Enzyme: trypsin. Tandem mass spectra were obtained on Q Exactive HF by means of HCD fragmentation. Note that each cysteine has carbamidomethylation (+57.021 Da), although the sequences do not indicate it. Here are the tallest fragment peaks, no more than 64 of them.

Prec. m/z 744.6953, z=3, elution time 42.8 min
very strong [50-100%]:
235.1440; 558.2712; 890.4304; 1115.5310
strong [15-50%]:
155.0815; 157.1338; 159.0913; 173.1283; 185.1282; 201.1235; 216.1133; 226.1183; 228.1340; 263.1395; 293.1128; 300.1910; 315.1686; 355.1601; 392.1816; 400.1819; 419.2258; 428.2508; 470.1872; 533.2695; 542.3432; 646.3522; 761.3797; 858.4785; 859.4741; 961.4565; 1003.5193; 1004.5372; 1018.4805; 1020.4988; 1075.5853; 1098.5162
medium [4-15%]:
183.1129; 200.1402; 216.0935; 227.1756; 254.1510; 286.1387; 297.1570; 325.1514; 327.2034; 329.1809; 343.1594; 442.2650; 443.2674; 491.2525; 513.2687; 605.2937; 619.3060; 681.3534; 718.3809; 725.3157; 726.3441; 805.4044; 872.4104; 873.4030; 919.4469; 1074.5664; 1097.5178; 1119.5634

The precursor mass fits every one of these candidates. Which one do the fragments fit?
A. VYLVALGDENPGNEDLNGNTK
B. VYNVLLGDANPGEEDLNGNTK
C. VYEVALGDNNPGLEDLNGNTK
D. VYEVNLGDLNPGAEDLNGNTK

Answer: D, VYEVNLGDLNPGAEDLNGNTK. Count the b and y ions that match: 7 for A, 6 for B, 10 for C and 15 for D.

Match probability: 99%
Fragment annotation: 155.0815 -> int(PG) | 200.1402 -> int(NL-CO) | 226.1183 -> int(PGA) | 228.1340 -> int(NL) | 235.1440 -> a2+ | 263.1395 -> b2+ | 286.1387 -> int(LGD) | 293.1128 -> int(YE) | 315.1686 -> y6-NH3++ | 325.1514 -> int(EVN-H2O) | 327.2034 -> int(VNL) | 343.1594 -> int(EVN) | 355.1601 -> int(PGAE) | 392.1816 -> b3+ | 400.1819 -> int(NLGD) | 419.2258 -> y4+ | 470.1872 -> int(PGAED) | 491.2525 -> b4+ | 533.2695 -> y5+ | 558.2712 -> y11++ | 605.2937 -> b5+ | 646.3522 -> y6+ | 718.3809 -> b6+ | 761.3797 -> y7+ | 805.4044 -> y16-H2O++ | 872.4104 -> b8-H2O+ | 873.4030 -> b8-NH3+ | 890.4304 -> b8+ | 961.4565 -> y9+ | 1003.5193 -> b9+ | 1018.4805 -> y10+ | 1097.5178 -> y11-H2O+ | 1098.5162 -> y11-NH3+ | 1115.5310 -> y11+